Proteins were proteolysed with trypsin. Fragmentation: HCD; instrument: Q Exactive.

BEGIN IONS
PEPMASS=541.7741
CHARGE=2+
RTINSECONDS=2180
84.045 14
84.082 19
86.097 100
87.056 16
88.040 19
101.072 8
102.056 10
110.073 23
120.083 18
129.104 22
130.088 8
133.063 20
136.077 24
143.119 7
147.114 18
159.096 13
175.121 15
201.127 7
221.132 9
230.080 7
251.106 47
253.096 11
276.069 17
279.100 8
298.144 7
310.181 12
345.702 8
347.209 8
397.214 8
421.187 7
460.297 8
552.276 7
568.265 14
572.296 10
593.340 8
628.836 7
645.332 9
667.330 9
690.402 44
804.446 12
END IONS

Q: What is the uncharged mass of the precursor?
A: That works out to 1081.534 Da: (m/z − 1.00728) × 2.

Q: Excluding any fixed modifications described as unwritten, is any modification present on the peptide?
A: None to report.

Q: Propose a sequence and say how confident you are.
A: DYNPSFAIR
Chance of being right: 98%
Competing matches: -

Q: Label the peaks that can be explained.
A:
  86.097 Imm-L/I
  251.106 a2
  690.402 y6
  136.077 Imm-Y
  88.040 a1
  120.083 Imm-F
  87.056 Imm-N
  175.121 y1
  804.446 y7
  279.100 b2
  593.340 y5
  345.702 y6++

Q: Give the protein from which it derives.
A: 5'-nucleotidase domain-containing protein 2 (NT5DC2, Q9H857), residues 111 to 119.

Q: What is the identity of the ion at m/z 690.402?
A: The peak at m/z 690.402 belongs to y6, i.e. the last 6 residues (PSFAIR), charge 1+.

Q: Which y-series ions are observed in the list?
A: y1, y5, y6 and y7.

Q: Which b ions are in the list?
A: b2.